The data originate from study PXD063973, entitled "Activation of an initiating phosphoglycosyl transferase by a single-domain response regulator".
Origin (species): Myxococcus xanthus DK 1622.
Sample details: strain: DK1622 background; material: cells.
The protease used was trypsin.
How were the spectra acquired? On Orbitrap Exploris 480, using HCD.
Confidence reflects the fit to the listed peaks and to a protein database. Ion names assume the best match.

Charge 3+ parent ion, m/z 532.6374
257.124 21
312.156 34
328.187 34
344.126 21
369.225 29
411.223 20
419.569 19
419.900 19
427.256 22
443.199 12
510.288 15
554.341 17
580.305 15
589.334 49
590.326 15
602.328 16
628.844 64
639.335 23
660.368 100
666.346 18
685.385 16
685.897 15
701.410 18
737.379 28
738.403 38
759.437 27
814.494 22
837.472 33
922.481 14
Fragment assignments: 589.334: y5, 660.368: y6 +A, 759.437: y7 +V, 328.187: b3 +LDV, 427.256: b4 +V, 738.403: b7 +PVD, 837.472: b8 +V, 312.156: internal PVD, 411.223: internal DVVP
Assignment: LDVVPVDVVASEVVR (0.90)
Formula: C71H122N18O23 | Theoretical neutral mass: 1594.8930 Da | Mass error: -1.7 ppm | Explained intensity: 46% | Cleavages seen: 6 of 14 | Protein's organism: Myxococcus xanthus | Measured neutral mass: 1594.890 Da